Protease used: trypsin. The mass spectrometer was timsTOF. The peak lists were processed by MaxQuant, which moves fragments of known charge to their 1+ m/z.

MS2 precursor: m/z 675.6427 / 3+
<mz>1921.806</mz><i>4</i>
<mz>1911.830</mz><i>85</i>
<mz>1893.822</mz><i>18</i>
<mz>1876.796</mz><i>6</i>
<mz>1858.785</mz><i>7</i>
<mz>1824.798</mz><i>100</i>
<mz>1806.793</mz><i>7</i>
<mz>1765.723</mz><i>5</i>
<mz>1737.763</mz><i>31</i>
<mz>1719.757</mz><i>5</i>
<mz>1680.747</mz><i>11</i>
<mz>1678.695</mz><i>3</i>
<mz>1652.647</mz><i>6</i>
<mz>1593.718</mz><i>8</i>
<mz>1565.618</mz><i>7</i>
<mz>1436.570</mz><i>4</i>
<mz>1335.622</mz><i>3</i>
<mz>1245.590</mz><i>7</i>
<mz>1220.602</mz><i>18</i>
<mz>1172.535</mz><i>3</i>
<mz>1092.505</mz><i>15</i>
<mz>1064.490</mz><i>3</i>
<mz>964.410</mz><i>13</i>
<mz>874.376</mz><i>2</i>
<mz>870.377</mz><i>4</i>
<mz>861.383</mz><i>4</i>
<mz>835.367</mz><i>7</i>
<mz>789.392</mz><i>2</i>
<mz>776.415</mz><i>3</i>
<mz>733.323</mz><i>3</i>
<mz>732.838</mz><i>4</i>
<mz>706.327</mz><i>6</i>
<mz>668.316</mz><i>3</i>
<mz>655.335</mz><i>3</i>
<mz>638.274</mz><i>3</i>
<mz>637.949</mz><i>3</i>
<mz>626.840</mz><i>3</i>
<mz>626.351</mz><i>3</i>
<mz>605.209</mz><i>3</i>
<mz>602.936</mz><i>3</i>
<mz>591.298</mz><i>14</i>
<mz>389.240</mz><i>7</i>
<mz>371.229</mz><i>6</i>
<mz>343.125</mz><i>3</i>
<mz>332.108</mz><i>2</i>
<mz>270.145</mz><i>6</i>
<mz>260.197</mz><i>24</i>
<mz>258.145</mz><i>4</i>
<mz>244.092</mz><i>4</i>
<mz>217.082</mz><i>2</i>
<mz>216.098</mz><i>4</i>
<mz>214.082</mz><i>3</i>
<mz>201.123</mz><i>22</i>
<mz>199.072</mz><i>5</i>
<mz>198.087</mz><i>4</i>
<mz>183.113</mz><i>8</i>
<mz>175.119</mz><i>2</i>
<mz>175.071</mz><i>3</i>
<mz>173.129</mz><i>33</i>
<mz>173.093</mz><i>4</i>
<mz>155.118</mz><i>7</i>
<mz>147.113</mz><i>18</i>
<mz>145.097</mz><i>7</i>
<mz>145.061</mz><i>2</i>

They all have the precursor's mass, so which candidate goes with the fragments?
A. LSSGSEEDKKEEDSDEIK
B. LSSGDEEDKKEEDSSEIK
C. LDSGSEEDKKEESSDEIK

A; LSSGSEEDKKEEDSDEIK. Ion types: b and y; matched: 19 for A, 10 for B and 7 for C.

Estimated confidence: very high, 99%
Peaks accounted for:
145.061  SG internal
147.113  y1
173.129  a2
175.071  SS internal
183.113  b2-H2O
199.072  SE-H2O internal
201.123  b2
217.082  SE internal
258.145  KE internal
260.197  y2
270.145  b3-H2O
332.108  EDS internal
371.229  y3-H2O
389.240  y3
591.298  y5
637.949  y17+++
668.316  y11++
706.327  y6
732.838  y12++
835.367  y7
964.410  y8
1092.505  y9
1172.535  b11-H2O
1220.602  y10
1335.622  y11
1593.718  y13
1680.747  y14
1719.757  y15-H2O
1737.763  y15
1765.723  b16
1806.793  y16-H2O
1824.798  y16
1893.822  y17-H2O
1911.830  y17